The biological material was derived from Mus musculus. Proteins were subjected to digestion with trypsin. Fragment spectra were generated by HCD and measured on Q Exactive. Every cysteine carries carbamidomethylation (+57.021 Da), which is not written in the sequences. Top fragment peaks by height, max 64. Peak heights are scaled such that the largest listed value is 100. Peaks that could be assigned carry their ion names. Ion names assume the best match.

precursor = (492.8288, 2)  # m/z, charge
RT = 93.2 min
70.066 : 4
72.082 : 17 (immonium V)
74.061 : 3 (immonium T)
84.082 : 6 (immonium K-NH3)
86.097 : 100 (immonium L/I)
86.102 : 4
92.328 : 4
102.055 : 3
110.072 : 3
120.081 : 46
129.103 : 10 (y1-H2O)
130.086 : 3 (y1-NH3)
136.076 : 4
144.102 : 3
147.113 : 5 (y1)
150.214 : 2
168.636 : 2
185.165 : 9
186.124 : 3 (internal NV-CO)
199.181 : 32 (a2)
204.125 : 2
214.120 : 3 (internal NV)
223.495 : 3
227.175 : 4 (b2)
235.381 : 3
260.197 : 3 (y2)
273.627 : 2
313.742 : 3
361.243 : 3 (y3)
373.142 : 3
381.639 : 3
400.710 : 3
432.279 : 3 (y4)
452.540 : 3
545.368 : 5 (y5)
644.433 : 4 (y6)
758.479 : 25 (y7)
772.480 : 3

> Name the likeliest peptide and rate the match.
1. LLNVLATIK, confident, 99%

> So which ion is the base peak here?
The peak at m/z 86.097 is assigned to immonium L/I, which represents the immonium ion of leucine or isoleucine.

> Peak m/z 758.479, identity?
m/z 758.479: y7, the last 7 residues (NVLATIK), charge 1+.

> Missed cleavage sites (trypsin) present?
No, none.

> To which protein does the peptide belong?
Glycosaminoglycan xylosylkinase (Fam20b, Q8VCS3), residues 379 to 387.